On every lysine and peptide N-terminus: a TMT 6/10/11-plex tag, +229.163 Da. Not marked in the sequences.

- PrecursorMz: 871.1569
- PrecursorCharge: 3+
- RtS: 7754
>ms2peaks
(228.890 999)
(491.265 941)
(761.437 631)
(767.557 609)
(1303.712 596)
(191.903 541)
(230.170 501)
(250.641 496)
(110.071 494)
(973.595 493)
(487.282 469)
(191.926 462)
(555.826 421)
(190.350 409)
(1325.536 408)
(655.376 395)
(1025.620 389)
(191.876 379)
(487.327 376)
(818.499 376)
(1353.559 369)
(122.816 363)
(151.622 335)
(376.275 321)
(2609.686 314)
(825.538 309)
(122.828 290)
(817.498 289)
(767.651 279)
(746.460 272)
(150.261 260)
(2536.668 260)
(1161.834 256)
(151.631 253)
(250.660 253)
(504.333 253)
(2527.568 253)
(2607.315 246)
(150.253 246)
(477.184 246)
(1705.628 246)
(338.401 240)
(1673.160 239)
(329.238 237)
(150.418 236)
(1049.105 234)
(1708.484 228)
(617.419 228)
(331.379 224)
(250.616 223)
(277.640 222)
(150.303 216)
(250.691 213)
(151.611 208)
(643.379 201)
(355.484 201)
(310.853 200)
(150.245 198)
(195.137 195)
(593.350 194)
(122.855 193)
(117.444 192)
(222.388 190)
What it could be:
* VLGGVGIAEYDPTHGVAELQK (confident, 99%)
PTMs: only the fixed ones
Theoretical neutral mass: 2610.4423 Da
Observed mass: 2610.449 Da
Residues the ladder does not order: L2-I7, A8-E9, Y10-D11, P12-T13, G15-V16
Ions assigned: 376.275: y1; 504.333: y2; 617.419: y3; 746.460: y4; 817.498: y5; 973.595: y7; 555.826: y8++; 329.238: b1; 825.538: b7; 1025.620: b9; 1303.712: b11; 110.071: imm H; 230.170: cleaved tag

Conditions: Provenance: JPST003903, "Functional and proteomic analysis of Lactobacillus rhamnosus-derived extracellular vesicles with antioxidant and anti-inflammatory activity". Sample from Lacticaseibacillus rhamnosus. Vesicles lysed in 8 M urea, reduced with DTT, alkylated with iodoacetamide, trypsin digested, C18 desalted, TMT 6-plex labelled and pooled; nano-LC on PepMap C18 50 cm, 180 min gradient, Orbitrap Exploris 480. Sample details: strain: BS-Pro-8 (KCTC 15876BP); material: bacterial vesicles (extracellular vesicles and cell-derived vesicles, pooled); method: TMT 6-plex, nano-LC C18, Orbitrap Exploris 480; tmt channels: extracellular vesicles and cell-derived vesicles. Digest: trypsin. The data were collected using HCD fragmentation.